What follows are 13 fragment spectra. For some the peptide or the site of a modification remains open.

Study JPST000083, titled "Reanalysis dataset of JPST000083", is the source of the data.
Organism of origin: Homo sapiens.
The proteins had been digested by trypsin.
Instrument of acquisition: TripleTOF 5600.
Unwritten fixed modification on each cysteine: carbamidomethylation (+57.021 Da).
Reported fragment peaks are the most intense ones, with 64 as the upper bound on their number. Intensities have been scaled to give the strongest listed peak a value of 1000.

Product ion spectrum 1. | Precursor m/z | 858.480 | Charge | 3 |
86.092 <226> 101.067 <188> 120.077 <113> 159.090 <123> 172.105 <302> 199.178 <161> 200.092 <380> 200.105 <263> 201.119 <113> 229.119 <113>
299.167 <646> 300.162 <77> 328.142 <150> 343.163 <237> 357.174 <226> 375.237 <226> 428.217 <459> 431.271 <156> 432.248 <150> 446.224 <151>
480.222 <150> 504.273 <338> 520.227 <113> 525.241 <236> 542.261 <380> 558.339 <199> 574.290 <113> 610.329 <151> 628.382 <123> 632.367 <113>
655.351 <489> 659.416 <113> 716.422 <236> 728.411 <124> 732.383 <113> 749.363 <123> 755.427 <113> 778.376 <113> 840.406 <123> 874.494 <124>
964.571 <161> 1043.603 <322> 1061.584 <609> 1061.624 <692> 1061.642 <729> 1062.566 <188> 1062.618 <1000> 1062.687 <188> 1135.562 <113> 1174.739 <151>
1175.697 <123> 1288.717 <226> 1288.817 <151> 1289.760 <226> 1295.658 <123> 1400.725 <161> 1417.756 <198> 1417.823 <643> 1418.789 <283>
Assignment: none found

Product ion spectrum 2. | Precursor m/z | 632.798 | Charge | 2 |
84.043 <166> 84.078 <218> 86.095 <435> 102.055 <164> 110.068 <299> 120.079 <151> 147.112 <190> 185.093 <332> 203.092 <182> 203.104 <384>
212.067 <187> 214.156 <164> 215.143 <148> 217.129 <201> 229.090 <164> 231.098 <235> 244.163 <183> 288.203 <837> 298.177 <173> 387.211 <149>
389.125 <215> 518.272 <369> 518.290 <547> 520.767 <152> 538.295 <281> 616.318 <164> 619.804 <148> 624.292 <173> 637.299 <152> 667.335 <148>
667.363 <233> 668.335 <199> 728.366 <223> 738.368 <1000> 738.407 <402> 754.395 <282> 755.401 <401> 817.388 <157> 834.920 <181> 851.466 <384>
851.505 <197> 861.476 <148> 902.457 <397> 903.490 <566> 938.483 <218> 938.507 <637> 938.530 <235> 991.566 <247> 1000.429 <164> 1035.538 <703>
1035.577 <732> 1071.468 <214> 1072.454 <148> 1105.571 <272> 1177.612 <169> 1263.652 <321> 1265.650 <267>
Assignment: no reliable match

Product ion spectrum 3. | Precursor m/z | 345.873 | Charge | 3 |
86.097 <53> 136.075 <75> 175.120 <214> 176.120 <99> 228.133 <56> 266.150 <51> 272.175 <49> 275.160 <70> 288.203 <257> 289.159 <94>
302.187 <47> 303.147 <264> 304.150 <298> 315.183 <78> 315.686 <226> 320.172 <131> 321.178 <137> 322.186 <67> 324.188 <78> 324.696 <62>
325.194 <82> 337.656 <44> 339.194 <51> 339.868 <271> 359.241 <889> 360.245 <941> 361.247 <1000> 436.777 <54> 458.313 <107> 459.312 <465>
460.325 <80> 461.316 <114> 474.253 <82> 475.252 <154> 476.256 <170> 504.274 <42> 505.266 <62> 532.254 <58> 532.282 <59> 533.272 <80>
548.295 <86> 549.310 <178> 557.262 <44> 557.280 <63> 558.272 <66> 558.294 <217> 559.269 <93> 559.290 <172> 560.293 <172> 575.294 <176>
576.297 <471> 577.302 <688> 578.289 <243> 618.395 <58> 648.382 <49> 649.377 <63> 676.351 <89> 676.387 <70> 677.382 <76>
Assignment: no peptide assigned

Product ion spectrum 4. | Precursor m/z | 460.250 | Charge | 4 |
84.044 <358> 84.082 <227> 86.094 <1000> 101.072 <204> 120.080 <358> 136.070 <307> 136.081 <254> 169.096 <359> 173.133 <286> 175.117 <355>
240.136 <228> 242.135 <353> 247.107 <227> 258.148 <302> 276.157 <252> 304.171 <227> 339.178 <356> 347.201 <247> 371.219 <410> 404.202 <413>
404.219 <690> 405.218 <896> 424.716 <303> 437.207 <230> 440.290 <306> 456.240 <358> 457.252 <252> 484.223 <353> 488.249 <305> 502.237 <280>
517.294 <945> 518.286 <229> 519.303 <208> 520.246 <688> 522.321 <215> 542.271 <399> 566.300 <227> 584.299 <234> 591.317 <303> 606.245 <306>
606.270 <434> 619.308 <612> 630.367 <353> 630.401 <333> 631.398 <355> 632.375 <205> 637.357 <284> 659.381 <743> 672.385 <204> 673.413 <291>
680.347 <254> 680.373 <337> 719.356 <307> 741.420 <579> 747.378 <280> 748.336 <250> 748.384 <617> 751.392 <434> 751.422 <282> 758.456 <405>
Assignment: no peptide assigned

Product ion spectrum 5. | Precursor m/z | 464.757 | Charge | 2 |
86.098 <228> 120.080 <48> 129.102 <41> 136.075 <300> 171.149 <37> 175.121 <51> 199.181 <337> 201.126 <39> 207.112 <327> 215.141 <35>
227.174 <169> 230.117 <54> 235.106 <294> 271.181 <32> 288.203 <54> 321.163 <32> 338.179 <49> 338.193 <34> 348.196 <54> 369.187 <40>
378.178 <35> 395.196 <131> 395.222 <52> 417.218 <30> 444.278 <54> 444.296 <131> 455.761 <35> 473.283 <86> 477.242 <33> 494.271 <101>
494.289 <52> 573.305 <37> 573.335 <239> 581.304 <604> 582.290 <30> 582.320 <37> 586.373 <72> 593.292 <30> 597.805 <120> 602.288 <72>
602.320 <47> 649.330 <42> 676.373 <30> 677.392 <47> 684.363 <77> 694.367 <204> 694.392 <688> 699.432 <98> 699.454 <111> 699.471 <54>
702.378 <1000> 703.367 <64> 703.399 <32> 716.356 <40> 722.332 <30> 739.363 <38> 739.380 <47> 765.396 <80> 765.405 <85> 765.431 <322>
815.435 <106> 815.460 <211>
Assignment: no confident match

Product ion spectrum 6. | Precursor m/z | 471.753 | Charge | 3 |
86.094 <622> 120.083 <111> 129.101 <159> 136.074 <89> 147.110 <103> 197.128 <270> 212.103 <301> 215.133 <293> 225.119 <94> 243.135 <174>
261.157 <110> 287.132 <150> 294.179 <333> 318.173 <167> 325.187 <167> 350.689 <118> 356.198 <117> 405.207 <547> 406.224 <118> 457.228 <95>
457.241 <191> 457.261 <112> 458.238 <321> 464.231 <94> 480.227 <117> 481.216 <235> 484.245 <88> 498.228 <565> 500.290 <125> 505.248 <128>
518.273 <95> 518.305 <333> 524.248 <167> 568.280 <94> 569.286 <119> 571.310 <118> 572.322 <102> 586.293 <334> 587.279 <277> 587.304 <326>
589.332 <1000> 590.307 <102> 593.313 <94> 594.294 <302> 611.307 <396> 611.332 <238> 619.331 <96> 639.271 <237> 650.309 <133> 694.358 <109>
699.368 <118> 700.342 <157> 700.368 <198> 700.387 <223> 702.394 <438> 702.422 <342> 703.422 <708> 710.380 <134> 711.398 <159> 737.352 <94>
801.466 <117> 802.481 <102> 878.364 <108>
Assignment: unassigned

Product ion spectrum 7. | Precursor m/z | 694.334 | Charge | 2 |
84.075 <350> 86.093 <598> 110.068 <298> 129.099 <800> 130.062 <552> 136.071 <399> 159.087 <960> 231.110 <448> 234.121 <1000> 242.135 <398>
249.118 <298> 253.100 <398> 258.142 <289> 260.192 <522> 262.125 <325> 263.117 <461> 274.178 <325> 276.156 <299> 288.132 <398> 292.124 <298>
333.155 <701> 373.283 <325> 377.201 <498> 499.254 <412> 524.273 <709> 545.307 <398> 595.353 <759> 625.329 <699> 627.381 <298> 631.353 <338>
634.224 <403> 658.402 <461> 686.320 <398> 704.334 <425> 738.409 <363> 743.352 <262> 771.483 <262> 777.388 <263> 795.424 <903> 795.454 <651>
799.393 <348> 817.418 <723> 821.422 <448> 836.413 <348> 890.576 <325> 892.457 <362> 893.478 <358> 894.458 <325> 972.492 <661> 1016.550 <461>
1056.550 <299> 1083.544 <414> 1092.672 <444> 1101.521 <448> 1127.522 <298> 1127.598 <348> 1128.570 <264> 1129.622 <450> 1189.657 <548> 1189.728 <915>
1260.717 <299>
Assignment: no confident match

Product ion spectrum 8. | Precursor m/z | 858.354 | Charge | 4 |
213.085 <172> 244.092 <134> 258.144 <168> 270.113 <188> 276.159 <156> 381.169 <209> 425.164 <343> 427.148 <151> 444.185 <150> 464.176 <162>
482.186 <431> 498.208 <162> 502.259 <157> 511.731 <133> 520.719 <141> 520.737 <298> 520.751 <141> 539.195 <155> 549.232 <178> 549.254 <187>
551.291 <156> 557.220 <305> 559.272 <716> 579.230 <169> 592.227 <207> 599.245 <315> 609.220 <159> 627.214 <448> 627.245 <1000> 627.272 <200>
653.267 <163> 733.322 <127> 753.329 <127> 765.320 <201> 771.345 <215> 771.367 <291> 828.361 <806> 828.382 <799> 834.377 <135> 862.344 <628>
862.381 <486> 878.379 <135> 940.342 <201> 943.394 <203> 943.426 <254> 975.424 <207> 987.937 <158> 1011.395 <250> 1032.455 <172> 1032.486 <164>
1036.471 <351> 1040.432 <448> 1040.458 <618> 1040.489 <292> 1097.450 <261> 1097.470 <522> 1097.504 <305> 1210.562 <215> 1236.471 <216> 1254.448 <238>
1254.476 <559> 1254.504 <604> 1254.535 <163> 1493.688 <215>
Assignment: not identified

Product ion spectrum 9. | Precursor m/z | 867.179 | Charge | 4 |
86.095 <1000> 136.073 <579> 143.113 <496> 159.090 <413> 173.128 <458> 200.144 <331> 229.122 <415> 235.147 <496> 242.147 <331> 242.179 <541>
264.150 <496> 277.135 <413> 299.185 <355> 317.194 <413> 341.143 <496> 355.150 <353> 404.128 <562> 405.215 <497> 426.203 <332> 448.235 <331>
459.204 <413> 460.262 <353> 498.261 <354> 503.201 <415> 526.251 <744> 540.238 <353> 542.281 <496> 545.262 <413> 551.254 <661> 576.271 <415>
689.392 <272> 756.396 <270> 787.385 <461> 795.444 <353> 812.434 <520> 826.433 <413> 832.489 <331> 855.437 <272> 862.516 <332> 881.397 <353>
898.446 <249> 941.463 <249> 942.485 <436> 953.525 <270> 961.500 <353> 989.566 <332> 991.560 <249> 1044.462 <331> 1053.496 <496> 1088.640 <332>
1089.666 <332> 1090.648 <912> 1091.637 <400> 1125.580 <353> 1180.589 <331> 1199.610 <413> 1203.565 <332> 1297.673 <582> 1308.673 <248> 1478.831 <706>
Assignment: unassigned

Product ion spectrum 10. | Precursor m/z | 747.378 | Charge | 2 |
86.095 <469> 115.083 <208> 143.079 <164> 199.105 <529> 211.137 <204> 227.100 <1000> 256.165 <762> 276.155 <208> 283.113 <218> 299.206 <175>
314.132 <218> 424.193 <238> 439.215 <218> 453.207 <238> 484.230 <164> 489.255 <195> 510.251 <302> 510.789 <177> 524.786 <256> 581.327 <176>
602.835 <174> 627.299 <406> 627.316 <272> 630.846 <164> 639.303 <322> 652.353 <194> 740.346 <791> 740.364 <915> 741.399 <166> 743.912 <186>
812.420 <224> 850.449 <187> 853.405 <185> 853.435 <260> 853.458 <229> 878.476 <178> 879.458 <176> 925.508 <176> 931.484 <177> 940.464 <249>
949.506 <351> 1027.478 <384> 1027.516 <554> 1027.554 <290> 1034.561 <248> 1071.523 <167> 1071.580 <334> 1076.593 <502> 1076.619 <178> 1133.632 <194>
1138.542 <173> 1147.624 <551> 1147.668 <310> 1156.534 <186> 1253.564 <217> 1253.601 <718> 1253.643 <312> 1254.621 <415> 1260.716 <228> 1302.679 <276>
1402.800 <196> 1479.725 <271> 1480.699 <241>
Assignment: KEAPDNVVMFSEK
Confidence: very low
Could also be: none found
Fragment annotation:
276.155 y2+
484.230 b9-NH3++
510.251 y4+
740.364 y6+
853.435 b8+

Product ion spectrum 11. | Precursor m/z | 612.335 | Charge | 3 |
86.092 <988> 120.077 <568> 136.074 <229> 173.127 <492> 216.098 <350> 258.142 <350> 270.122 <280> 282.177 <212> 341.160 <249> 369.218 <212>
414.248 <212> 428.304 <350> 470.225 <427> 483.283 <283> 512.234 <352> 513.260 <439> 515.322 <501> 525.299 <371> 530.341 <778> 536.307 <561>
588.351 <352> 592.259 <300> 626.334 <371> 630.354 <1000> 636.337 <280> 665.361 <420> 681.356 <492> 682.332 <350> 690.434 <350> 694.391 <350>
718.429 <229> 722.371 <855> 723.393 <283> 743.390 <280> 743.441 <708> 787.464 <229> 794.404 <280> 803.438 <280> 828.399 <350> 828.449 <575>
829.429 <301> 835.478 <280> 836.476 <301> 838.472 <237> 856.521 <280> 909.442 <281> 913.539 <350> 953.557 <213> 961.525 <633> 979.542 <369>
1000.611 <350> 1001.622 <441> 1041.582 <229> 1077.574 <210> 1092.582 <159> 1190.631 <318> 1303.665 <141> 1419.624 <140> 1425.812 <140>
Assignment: no peptide assigned

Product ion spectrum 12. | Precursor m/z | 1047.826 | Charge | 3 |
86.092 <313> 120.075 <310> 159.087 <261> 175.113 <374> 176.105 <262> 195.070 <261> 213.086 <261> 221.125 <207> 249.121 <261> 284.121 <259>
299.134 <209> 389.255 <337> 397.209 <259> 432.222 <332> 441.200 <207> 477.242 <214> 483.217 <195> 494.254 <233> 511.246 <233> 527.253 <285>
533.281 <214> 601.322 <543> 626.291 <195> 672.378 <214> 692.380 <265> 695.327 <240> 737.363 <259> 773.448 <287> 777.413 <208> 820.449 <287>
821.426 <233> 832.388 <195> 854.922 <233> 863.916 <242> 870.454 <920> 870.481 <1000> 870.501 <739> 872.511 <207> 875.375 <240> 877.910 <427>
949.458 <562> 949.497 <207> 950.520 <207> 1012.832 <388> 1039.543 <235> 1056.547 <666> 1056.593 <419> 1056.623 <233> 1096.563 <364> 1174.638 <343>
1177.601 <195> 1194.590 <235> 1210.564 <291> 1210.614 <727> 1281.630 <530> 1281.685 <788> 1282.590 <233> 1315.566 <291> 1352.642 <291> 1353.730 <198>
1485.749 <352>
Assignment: no confident match

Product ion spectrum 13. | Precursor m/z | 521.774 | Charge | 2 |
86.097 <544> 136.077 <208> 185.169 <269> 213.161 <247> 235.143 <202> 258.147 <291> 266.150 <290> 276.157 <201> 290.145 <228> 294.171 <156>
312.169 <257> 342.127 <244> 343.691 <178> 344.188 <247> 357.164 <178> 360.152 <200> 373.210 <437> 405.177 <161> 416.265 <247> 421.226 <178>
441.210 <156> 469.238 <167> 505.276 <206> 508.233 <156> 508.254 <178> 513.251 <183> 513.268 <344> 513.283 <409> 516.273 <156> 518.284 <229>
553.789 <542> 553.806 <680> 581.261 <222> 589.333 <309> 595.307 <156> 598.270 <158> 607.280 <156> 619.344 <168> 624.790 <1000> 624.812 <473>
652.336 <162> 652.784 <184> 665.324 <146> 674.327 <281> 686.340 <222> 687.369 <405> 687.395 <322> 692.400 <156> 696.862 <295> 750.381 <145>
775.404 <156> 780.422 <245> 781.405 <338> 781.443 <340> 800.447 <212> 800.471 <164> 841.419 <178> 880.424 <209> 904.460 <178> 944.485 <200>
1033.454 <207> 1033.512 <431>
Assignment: none found